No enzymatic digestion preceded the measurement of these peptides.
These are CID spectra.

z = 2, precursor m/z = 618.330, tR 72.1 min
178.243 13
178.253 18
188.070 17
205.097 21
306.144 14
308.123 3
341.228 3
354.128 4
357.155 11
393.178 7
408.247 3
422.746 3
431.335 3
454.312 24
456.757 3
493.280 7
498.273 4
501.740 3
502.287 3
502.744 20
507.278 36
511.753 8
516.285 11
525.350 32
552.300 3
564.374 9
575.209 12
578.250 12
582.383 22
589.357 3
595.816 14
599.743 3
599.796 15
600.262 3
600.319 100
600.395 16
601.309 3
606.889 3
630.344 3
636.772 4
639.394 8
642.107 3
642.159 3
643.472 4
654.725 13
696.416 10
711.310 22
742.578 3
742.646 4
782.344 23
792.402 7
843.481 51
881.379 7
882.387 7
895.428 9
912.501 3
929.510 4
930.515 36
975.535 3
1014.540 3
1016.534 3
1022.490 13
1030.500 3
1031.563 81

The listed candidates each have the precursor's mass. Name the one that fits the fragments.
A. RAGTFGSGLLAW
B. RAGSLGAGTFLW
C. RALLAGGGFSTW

Option C: RALLAGGGFSTW.

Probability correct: 99%
Peak assignments: 205.097 y_1, 306.144 y_2, 341.228 b_3, 393.178 y_3, 454.312 b_4, 456.757 b_10-H2O++, 507.278 b_11-H2O++, 516.285 b_11++, 525.350 b_5, 639.394 b_7, 696.416 b_8, 711.310 y_7, 782.344 y_8, 843.481 b_9, 895.428 y_9, 912.501 b_10-H2O, 930.515 b_10, 1014.540 b_11-NH3, 1031.563 b_11